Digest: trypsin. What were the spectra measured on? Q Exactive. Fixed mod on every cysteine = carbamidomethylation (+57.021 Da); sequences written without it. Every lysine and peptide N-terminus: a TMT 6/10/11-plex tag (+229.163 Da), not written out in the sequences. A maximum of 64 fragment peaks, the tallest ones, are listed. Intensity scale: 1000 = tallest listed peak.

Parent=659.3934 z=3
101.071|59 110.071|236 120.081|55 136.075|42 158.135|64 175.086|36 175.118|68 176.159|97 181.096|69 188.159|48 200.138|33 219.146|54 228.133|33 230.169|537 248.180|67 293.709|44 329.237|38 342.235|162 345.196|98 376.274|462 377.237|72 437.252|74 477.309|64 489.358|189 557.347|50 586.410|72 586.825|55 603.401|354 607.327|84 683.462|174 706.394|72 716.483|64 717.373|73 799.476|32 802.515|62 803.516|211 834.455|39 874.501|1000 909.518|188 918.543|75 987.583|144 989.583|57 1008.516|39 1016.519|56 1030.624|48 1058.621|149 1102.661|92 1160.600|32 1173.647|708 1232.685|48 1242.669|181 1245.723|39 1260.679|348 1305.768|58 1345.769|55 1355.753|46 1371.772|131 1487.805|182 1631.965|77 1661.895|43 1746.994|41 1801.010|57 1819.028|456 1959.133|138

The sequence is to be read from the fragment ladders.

Precursor m/z = 659.3934, charge = 3+, neutral mass = 1975.158 Da.

y ladder from the C-terminus, baseline water + proton = 19.018:
y1 376.274: +357.256 = K(+229.16)
y2 489.358: +113.084 = L/I
y3 603.401: +114.043 = N
y4 716.483: +113.082 = L/I
y5 803.516: +87.033 = S
y6 918.543: +115.027 = D
y7 989.583: +71.040 = A
y8 1102.661: +113.078 = L/I
y 1631.965: +529.304 = a gap that this step does not resolve
MH+ exceeds the last y ion by 344.20, corresponding to D with the terminal +229.16

b fragments, read from the N-terminus, starting with one proton (1.007):
b1 345.196: +344.189 = D with the terminal +229.16
b 874.501: +529.305 = a gap that this step does not resolve
b 987.583: +113.082 = L/I
b 1058.621: +71.038 = A
b 1173.647: +115.026 = D
b 1260.679: +87.032 = S
b 1487.805: +227.126 = a gap, perhaps A + R, or L/I + N, or Q + V
Delta mass, final b ion to full peptide (MH+ minus water): 470.35 = a gap, perhaps K(+229.16) + L/I

That gives D[529.305 Da]LADSLNLK; these steps do not settle the rest. L = Leu or Ile.

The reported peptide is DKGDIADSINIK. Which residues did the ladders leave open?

K(+229.16)GD weighs 529.306, for the gap of 529.305.
Its calculated mass is 1975.156 Da, and the precursor gives 1975.158.

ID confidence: confident
Annotation: 376.27: y1 +K, 489.36: y2 +I, 603.40: y3 +N, 716.48: y4 +I, 803.52: y5 +S, 918.54: y6 +D, 989.58: y7 +A, 1102.66: y8 +I, 1631.97: y11 +KGD, 345.20: b1 +D, 874.50: b4 +KGD, 987.58: b5 +I, 1058.62: b6 +A, 1173.65: b7 +D, 1260.68: b8 +S, 1487.81: b10 +IN, 1242.67: b8-H2O, 1355.75: b9-H2O, 1030.62: a6, 1232.69: a8, 200.14: internal-IN-CO, 228.13: internal-IN, 230.17: intact tag